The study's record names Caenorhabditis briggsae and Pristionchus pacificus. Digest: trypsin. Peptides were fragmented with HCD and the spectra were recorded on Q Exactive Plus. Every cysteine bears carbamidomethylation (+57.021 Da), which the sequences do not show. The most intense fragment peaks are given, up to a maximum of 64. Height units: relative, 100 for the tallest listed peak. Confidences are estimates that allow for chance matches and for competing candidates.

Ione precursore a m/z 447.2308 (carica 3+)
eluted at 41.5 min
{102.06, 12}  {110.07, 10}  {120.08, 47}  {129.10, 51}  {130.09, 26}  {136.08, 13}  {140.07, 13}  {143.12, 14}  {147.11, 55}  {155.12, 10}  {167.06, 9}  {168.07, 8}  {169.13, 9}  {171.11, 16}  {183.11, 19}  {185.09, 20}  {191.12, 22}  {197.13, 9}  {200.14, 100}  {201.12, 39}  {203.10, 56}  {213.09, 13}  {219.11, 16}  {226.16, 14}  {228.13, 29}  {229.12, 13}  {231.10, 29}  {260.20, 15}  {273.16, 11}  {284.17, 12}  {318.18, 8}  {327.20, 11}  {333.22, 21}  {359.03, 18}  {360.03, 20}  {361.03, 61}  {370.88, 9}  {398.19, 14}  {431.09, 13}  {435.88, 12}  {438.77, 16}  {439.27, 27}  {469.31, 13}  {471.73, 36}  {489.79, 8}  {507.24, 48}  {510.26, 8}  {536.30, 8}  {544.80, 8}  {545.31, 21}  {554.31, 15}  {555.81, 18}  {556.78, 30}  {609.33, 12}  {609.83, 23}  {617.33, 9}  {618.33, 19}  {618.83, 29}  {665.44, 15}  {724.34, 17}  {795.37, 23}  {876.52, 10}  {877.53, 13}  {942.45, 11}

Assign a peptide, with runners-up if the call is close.
1. NLVAFASSHEHK	near certain

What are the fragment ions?
102.06 imm E, 110.07 imm H, 120.08 imm F, 129.10 y1-H2O, 130.09 y1-NH3, 147.11 y1, 200.14 a2, 228.13 b2, 284.17 y2, 318.18 internal VAF, 327.20 b3, 398.19 y7++, 471.73 y8++, 507.24 y9++, 545.31 b5, 556.78 y10++, 724.34 y6, 795.37 y7, 942.45 y8

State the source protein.
Cri-3 (WBGene00092740, A0A2A6BJ26, Pristionchus pacificus), residues 1111 to 1122.

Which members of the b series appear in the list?
b2, b3 and b5.

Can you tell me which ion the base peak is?
The ion a2 accounts for m/z 200.14: the first 2 residues (NL), charge 1+, minus CO.

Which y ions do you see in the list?
y1, y2, y6, y7, y8, y9 and y10.